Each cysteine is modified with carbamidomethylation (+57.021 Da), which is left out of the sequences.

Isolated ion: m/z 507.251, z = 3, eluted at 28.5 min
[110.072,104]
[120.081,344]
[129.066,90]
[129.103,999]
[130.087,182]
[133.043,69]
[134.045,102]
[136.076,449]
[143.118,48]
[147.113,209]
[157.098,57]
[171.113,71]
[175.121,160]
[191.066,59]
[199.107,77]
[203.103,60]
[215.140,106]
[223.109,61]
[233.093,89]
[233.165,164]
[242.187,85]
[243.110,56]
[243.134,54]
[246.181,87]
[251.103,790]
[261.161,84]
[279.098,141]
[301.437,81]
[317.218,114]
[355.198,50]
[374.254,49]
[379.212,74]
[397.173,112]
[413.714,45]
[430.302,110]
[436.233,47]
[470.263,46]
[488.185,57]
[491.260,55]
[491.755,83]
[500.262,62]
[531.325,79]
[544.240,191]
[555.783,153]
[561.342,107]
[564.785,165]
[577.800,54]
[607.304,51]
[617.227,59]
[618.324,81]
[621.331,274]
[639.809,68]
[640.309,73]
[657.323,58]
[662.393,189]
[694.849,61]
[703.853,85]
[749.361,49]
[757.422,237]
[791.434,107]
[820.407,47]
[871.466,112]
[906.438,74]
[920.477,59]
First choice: DYLEQNPEKLDR
Chance of being right: 0.99
Close rivals: -
Chemical formula: C65H102N18O24 | Calculated monoisotopic mass: 1518.7314 Da | Cleavages seen: 7 of 11 | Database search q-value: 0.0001 | Protein match: ADP-ribose glycohydrolase MACROD1 (macrod1, F6PBM1) | Position in protein: 284-295 | Species: Danio rerio | Measured neutral mass: 1518.731 Da | Stretches of unproven order: D1-Y2, P7-E8, K9-D11
Peak assignments:
y1: 175.121
y4: 531.325
y6: 757.422
y6^2: 379.212
y7: 871.466
y7^2: 436.233
y8^2: 500.262
y9^2: 564.785
y10^2: 621.331
b2: 279.098
y8-H2O^2: 491.260
y8-NH3^2: 491.755
y9-H2O^2: 555.783
a2: 251.103
int(PEK): 355.198
imm Y: 136.076

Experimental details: The sample was prepared from Danio rerio. Sample details: material: gastrointestinal tract. Proteins were subjected to digestion with trypsin. MS2 spectra: HCD, acquired on Q Exactive HF.